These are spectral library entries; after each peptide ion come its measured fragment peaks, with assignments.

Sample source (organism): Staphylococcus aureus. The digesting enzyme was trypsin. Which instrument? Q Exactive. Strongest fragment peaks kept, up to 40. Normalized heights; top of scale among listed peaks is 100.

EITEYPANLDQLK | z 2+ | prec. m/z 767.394
136.075 2 immonium Y
197.128 3
203.102 2 internal TE-CO
213.086 4 internal TE-H2O
215.138 15 a2
231.097 12 internal TE
243.133 6 b2
283.140 3 internal PAN
293.112 2 internal EY
308.159 7
326.170 11 b3-H2O
344.180 3 b3
388.255 4 y3
394.160 5 internal TEY
409.207 2
427.217 2
437.201 8
449.238 2
455.212 9 b4-H2O
473.224 5 b4
503.281 5 y4
511.249 5 internal PANLD
523.201 3
608.289 2
616.363 4 y5
639.309 4 internal PANLDQ
674.312 2
724.396 2
730.407 7 y6
735.363 2
752.390 4
801.445 6 y7
880.487 2 y8-H2O
898.496 100 y8
1003.463 2
1043.549 2 y9-H2O
1061.559 30 y9
1172.593 2 y10-H2O
1190.602 8 y10
1291.648 14 y11
Confidence in the match: confident, 99%

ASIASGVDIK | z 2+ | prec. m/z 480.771
129.102 5 y1-H2O
130.086 2 y1-NH3
131.081 6 a2
141.066 2 b2-H2O
147.112 7 y1
157.133 6 internal IA-CO
159.076 8 b2
173.128 10 internal SI-CO
185.128 7 internal IA
201.123 6 internal SI
226.155 2
242.185 2 y2-H2O
244.129 2 internal SGV
254.149 24 b3-H2O
260.196 25 y2
272.124 5 internal GVD
272.160 11 b3
287.171 3
315.166 3 internal ASGV
341.145 2
343.197 2 b4
357.213 2 y3-H2O
359.155 15 internal SGVD
375.223 10 y3
384.186 2
412.181 4
430.193 9
444.244 4
472.240 5
474.292 3 y4
515.282 3
525.265 4
531.313 16 y5
543.276 7
600.332 2 y6-H2O
618.344 54 y6
671.371 8 y7-H2O
689.381 100 y7
802.465 21 y8
889.495 5 y9
Confidence in the match: confident, 99%

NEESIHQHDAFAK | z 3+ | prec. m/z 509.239
129.102 37 y1-H2O
130.086 20 y1-NH3
147.113 39 y1
181.061 19
185.055 13
199.071 25
216.098 49 a2
218.150 39 y2
226.082 24 b2-H2O
244.093 26 b2
272.171 22
339.082 20
365.217 14 y3
436.255 36 y4
441.565 14
606.818 25
668.383 16
688.341 52 y6
714.365 20
755.416 16
798.386 21 y7-H2O
816.399 30 y7
918.418 21
953.460 27 y8
970.506 41
1066.542 32 y9
1081.538 13
1099.549 35
1153.574 96 y10
1264.604 68 y11-H2O
1282.616 66 y11
1323.664 19
1393.649 32 y12-H2O
1411.659 27 y12
1421.643 44
1429.683 100
1431.628 26
1448.657 25
1466.663 17
1491.650 21
Confidence in the match: confident, 99%

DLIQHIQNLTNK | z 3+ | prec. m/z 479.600
120.081 11
122.081 15
129.102 13 y1-H2O
141.102 4
147.112 6 y1
183.113 8
200.139 3
201.123 100 a2
223.155 3 internal HI-CO
229.118 16 b2
242.149 7 internal IQ
246.090 5
248.114 3
249.098 11
251.150 4 internal HI
261.155 11 y2
263.102 3
296.196 4
329.180 3 internal NLT
361.197 6
362.203 12 y3
379.208 17 internal IQH
475.758 5 y8-NH3^2+
492.291 3 internal LIQH
589.329 11 y5
601.365 4
604.282 5
699.379 5 y6-H2O
717.388 15 y6
734.393 4
810.406 5
813.446 3 y7-NH3
830.472 21 y7
847.477 3
957.515 5
967.529 64 y8
1060.553 7
1077.580 26 y9-H2O
1173.636 4
1208.672 28 y10
Confidence in the match: confident, 99%

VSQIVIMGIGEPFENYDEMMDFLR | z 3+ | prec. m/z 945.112
161.278 10
162.599 10
166.469 11
176.503 12
182.513 10
203.029 11
205.203 12
217.134 18 internal PF-CO
244.165 18
245.128 18 internal PF
283.181 13
315.165 14 b3
394.781 15
428.250 51 b4
435.272 30 y3
527.318 40 b5
540.457 15
550.296 39 y4
552.425 10
640.402 36 b6
659.042 18
672.379 18
681.340 42 y5
792.529 16
812.380 26 y6
856.348 21
941.422 50 y7
1035.335 19
1056.441 100 y8
1201.560 20
1219.518 22 y9
1333.550 30 y10
1445.569 21 y11-NH3
1531.230 17
1633.417 17
1706.702 30
1706.721 78 y13
2317.337 20
2353.796 21
2560.287 20
Confidence in the match: confident, 99%